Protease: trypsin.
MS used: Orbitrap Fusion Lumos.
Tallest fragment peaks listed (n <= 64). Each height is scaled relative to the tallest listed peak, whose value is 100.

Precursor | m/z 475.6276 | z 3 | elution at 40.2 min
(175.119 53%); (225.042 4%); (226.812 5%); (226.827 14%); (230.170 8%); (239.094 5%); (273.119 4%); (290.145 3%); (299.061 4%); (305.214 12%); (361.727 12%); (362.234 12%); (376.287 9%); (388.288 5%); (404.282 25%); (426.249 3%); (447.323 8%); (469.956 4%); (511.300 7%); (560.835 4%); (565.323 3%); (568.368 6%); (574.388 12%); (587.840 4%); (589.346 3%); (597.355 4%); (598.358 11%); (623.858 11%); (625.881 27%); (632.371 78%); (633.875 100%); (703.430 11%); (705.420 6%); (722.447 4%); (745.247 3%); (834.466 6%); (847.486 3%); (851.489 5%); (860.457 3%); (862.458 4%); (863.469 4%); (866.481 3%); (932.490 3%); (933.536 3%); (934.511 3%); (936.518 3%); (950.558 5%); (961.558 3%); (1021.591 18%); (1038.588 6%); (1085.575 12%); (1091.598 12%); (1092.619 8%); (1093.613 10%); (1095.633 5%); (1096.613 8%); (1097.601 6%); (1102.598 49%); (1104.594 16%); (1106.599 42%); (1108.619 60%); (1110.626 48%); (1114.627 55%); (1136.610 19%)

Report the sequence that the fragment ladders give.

The precursor's neutral mass is 1423.861 Da, given m/z 475.6276 and charge 3+.

y ladder as read from the C-terminus, with water plus a proton (19.018) as the base:
y1 175.119: +156.101 = R
y2 290.145: +115.026 = D
y3 722.447: +432.302 = K(+304.21)
y4 851.489: +129.042 = E
y5 950.558: +99.069 = V
y6 1021.591: +71.033 = A
From the last y ion to the intact peptide (MH+): 403.28 = V with the terminal +304.21

Take a proton (1.007) as the start and read the b series from the N-terminus:
b1 404.282: +403.275 = V with the terminal +304.21
b3 574.388: +170.106 = a gap that could be A + V, or G + L/I
b4 703.430: +129.042 = E
Difference between MH+ less water and the last b ion: 703.43 = a gap, not read here

Spectrum assigned to [+304.2071]-VAVEK[+304.2071]DR (calc. 1423.864 Da).

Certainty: near certain
Fragment assignments:
- 175.119: y1
- 273.119: y2-NH3
- 290.145: y2
- 305.214: intact tag
- 361.727: y3++
- 376.287: a1
- 404.282: b1
- 426.249: y4++
- 447.323: a2
- 469.956: prec-NH3+++
- 511.300: y6++
- 568.368: b5++
- 574.388: b3
- 625.881: b6++
- 703.430: b4
- 705.420: y3-NH3
- 722.447: y3
- 834.466: y4-NH3
- 851.489: y4
- 933.536: y5-NH3
- 950.558: y5
- 1021.591: y6